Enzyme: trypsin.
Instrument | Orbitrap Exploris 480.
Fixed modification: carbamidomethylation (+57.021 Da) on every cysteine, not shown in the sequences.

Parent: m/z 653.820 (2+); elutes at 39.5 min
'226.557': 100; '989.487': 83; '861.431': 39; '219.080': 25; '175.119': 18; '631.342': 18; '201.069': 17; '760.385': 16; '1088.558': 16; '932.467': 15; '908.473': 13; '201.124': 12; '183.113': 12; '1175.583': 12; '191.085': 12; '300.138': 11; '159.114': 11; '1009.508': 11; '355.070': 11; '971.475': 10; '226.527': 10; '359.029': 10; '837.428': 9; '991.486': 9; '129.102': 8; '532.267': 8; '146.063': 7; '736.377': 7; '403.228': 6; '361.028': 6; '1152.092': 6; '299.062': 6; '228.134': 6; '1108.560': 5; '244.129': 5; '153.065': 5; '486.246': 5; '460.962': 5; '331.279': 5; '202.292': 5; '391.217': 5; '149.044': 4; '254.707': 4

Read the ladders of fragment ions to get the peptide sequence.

A neutral mass of 1305.625 Da follows from the precursor at m/z 653.820 with charge 2+.

With water plus a proton (19.018) as the starting point, the y ladder from the C-terminus reads:
y1 175.119: +156.101 = R
y3 403.228: +228.109 = possibly D + L/I, or E + V, or M + P
y4 532.267: +129.039 = E
y5 631.342: +99.075 = V
y6 760.385: +129.043 = E
y7 861.431: +101.046 = T
y8 932.467: +71.036 = A
y9 989.487: +57.020 = G
y10 1088.558: +99.071 = V
y11 1175.583: +87.025 = S
MH+ - last y ion: 131.05 = M

From these steps alone: MSVGATEVE[228.109 Da]R.

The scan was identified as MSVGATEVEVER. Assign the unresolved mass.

VE weighs 228.111, for the gap of 228.109.
Whole peptide: calculated 1305.623 Da, measured 1305.625.

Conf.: 0.99
Peak labels:
* 989.487 = y9
* 861.431 = y7
* 219.080 = b2
* 175.119 = y1
* 631.342 = y5
* 201.069 = b2-H2O
* 760.385 = y6
* 1088.558 = y10
* 932.467 = y8
* 1175.583 = y11
* 191.085 = a2
* 300.138 = b3-H2O
* 971.475 = y9-H2O
* 532.267 = y4
* 403.228 = y3
* 228.134 = int VGA
* 244.129 = int SVG
* 486.246 = y9-H2O 2+